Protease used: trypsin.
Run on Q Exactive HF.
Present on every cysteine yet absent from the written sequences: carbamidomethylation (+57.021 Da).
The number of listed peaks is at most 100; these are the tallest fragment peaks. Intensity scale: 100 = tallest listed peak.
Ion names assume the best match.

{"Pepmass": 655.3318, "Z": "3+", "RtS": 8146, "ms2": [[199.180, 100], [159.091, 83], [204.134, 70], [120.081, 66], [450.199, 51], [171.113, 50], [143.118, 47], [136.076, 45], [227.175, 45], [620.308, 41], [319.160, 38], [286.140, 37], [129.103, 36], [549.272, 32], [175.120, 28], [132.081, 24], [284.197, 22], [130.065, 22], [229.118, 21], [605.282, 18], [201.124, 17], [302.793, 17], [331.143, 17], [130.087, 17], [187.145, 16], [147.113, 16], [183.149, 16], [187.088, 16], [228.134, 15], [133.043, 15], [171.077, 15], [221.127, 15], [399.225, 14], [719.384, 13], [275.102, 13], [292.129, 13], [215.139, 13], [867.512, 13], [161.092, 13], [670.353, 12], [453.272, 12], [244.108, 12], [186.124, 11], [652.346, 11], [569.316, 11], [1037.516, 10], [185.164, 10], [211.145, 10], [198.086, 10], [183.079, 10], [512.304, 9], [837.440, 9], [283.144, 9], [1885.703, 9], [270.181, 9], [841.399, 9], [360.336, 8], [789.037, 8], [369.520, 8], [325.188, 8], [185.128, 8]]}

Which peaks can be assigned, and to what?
{"147.113": "y1+", "204.134": "y2+", "319.160": "y3+", "450.199": "y4+", "549.272": "y5+", "620.308": "y6+", "719.384": "y7+", "227.175": "b2+", "284.197": "b3+", "512.304": "b5+", "129.103": "y1-H2O+", "130.087": "y1-NH3+", "186.124": "y2-H2O+", "199.180": "a2+", "270.181": "int VAV", "286.140": "int GID", "331.143": "int CVA", "399.225": "int IGID", "133.043": "C(cam) immonium"}

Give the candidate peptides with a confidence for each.
IIGIDLGTTNSCVAVMDGK (secure, 99%)